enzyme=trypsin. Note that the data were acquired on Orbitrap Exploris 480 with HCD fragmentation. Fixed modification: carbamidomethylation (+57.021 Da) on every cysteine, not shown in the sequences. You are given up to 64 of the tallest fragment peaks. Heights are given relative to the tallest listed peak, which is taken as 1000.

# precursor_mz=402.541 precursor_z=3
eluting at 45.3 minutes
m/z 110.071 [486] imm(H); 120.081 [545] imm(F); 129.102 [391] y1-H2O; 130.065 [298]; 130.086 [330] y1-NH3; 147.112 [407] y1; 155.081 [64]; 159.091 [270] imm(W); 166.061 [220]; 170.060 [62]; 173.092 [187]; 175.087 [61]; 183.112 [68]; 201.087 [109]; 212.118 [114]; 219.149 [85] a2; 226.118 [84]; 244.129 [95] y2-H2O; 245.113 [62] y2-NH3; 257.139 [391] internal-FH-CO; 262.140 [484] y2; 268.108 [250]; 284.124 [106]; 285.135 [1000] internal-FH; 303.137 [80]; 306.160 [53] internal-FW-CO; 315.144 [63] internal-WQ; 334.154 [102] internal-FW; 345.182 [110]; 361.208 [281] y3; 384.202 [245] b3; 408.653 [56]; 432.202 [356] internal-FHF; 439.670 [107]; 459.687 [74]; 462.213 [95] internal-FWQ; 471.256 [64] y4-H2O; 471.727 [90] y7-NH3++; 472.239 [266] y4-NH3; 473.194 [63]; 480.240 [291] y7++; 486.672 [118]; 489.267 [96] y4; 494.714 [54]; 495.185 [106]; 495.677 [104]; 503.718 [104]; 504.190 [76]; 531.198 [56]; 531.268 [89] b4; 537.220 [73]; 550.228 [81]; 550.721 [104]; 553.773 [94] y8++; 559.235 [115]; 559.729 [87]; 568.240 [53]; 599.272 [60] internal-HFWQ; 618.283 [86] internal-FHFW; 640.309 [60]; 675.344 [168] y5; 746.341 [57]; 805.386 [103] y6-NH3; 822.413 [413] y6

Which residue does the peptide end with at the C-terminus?
K, lysine.

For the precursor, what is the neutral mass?
That works out to 1204.601 Da: (m/z − 1.00728) × 3.

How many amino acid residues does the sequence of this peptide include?
Length: 9 residues.

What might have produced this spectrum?
VFHFWQVDK 0.99